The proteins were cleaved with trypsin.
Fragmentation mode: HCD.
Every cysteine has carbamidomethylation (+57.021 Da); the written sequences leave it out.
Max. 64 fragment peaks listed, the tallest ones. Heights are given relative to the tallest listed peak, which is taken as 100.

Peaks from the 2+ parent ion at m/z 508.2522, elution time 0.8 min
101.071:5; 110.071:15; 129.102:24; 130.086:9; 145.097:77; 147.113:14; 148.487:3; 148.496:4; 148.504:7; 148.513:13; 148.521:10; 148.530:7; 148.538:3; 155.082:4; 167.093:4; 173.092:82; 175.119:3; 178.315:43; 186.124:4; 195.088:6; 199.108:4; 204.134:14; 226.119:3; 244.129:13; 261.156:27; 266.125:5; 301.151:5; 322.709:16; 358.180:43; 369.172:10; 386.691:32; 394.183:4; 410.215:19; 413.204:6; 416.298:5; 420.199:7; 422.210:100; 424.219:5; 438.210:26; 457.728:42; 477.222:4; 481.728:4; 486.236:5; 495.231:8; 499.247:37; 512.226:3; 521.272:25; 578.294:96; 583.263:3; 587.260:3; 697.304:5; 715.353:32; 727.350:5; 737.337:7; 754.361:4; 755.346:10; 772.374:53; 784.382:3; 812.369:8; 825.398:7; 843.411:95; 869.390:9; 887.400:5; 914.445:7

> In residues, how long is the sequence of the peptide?
Residues: 11.

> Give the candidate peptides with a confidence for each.
- TAAGHGPYGGK, 0.99

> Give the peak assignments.
110.071 [imm(H)], 129.102 [y1-H2O], 130.086 [y1-NH3], 145.097 [a2], 147.113 [y1], 155.082 [b2-H2O], 167.093 [internal GH-CO], 173.092 [b2], 186.124 [y2-H2O], 195.088 [internal GH], 204.134 [y2], 226.119 [b3-H2O], 244.129 [b3], 261.156 [y3], 266.125 [internal AGH], 301.151 [b4], 358.180 [y7++], 369.172 [b8-H2O++], 386.691 [y8++], 410.215 [a5], 420.199 [b5-H2O], 422.210 [y9++], 424.219 [y4], 438.210 [b5], 457.728 [y10++], 477.222 [b6-H2O], 495.231 [b6], 499.247 [precursor-H2O++], 521.272 [y5], 578.294 [y6], 715.353 [y7], 727.350 [a8], 737.337 [b8-H2O], 755.346 [b8], 772.374 [y8], 812.369 [b9], 843.411 [y9], 869.390 [b10], 914.445 [y10]

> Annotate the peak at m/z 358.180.
For m/z 358.180, the assignment is y7++: the last 7 residues (HGPYGGK), charge 2+.

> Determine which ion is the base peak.
m/z 422.210 represents y9++, namely the last 9 residues (AGHGPYGGK), charge 2+.

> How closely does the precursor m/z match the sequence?
Theory gives m/z 508.2514; the error is then +1.5 ppm.